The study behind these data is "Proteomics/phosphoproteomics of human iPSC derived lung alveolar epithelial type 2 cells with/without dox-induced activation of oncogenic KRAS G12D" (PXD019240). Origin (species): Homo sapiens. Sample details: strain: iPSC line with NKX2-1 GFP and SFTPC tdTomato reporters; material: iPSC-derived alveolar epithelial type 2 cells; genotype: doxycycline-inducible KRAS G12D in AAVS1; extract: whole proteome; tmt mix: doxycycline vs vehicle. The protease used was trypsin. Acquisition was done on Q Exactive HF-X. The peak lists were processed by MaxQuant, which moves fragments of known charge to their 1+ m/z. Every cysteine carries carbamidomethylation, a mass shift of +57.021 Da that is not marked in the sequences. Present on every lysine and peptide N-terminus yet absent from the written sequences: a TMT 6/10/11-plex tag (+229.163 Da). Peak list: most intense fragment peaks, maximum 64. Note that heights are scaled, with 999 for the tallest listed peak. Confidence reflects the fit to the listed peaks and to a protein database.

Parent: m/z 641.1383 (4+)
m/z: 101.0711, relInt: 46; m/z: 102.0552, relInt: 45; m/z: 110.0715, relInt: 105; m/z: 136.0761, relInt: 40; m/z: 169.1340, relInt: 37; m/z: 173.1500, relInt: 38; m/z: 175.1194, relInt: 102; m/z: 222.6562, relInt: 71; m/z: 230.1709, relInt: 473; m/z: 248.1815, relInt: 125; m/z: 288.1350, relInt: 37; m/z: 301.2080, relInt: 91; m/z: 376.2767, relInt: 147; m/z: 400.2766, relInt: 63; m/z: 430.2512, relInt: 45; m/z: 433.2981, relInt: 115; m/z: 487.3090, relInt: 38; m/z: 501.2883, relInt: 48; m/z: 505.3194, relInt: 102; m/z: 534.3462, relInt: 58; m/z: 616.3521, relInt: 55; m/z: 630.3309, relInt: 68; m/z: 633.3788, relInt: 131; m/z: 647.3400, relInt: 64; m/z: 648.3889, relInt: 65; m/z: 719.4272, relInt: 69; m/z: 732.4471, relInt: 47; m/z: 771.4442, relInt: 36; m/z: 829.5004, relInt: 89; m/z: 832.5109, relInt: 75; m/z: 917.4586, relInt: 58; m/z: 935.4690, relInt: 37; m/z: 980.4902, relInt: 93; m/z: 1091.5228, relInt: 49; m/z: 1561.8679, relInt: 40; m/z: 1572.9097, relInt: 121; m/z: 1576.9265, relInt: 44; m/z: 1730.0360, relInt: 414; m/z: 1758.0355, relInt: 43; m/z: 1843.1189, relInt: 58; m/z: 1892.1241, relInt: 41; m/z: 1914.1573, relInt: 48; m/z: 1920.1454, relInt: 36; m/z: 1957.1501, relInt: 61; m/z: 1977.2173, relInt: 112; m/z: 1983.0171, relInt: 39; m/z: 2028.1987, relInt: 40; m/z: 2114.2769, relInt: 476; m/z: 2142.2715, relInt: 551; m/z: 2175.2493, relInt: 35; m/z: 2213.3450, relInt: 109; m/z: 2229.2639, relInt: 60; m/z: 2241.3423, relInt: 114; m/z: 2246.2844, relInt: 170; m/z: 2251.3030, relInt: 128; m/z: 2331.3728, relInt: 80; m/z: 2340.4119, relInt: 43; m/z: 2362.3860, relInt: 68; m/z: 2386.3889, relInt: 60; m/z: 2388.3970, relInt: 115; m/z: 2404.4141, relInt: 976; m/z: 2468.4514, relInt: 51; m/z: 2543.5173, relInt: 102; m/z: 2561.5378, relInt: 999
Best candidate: AVLEEKEKDLANTGK [near certain]
Modifications: only the fixed ones | Molecular formula: C102[13C]16H201N23[15N]4O34 | Precursor mass error: -0.3 ppm | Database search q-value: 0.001 | Protein match: Kinectin (KTN1, Q86UP2) | Taxon: Homo sapiens
Fragment ions:
m/z: 101.0711, relInt: 46, label: ?; m/z: 102.0552, relInt: 45, label: immonium E; m/z: 110.0715, relInt: 105, label: ?; m/z: 136.0761, relInt: 40, label: ?; m/z: 169.1340, relInt: 37, label: ?; m/z: 173.1500, relInt: 38, label: ?; m/z: 175.1194, relInt: 102, label: ?; m/z: 222.6562, relInt: 71, label: ?; m/z: 230.1709, relInt: 473, label: whole tag; m/z: 248.1815, relInt: 125, label: ?; m/z: 288.1350, relInt: 37, label: ?; m/z: 301.2080, relInt: 91, label: b1; m/z: 376.2767, relInt: 147, label: y1; m/z: 400.2766, relInt: 63, label: b2; m/z: 430.2512, relInt: 45, label: ?; m/z: 433.2981, relInt: 115, label: y2; m/z: 487.3090, relInt: 38, label: ?; m/z: 501.2883, relInt: 48, label: ?; m/z: 505.3194, relInt: 102, label: ?; m/z: 534.3462, relInt: 58, label: y3; m/z: 616.3521, relInt: 55, label: ?; m/z: 630.3309, relInt: 68, label: ?; m/z: 633.3788, relInt: 131, label: ?; m/z: 647.3400, relInt: 64, label: ?; m/z: 648.3889, relInt: 65, label: y4; m/z: 719.4272, relInt: 69, label: y5; m/z: 732.4471, relInt: 47, label: ?; m/z: 771.4442, relInt: 36, label: b5; m/z: 829.5004, relInt: 89, label: ?; m/z: 832.5109, relInt: 75, label: y6; m/z: 917.4586, relInt: 58, label: ?; m/z: 935.4690, relInt: 37, label: ?; m/z: 980.4902, relInt: 93, label: ?; m/z: 1091.5228, relInt: 49, label: ?; m/z: 1561.8679, relInt: 40, label: ?; m/z: 1572.9097, relInt: 121, label: ?; m/z: 1576.9265, relInt: 44, label: ?; m/z: 1730.0360, relInt: 414, label: b9; m/z: 1758.0355, relInt: 43, label: ?; m/z: 1843.1189, relInt: 58, label: b10; m/z: 1892.1241, relInt: 41, label: ?; m/z: 1914.1573, relInt: 48, label: b11; m/z: 1920.1454, relInt: 36, label: y11; m/z: 1957.1501, relInt: 61, label: ?; m/z: 1977.2173, relInt: 112, label: ?; m/z: 1983.0171, relInt: 39, label: ?; m/z: 2028.1987, relInt: 40, label: b12; m/z: 2114.2769, relInt: 476, label: ?; m/z: 2142.2715, relInt: 551, label: ?; m/z: 2175.2493, relInt: 35, label: ?; m/z: 2213.3450, relInt: 109, label: ?; m/z: 2229.2639, relInt: 60, label: ?; m/z: 2241.3423, relInt: 114, label: ?; m/z: 2246.2844, relInt: 170, label: ?; m/z: 2251.3030, relInt: 128, label: ?; m/z: 2331.3728, relInt: 80, label: ?; m/z: 2340.4119, relInt: 43, label: ?; m/z: 2362.3860, relInt: 68, label: ?; m/z: 2386.3889, relInt: 60, label: ?; m/z: 2388.3970, relInt: 115, label: ?; m/z: 2404.4141, relInt: 976, label: ?; m/z: 2468.4514, relInt: 51, label: ?; m/z: 2543.5173, relInt: 102, label: ?; m/z: 2561.5378, relInt: 999, label: p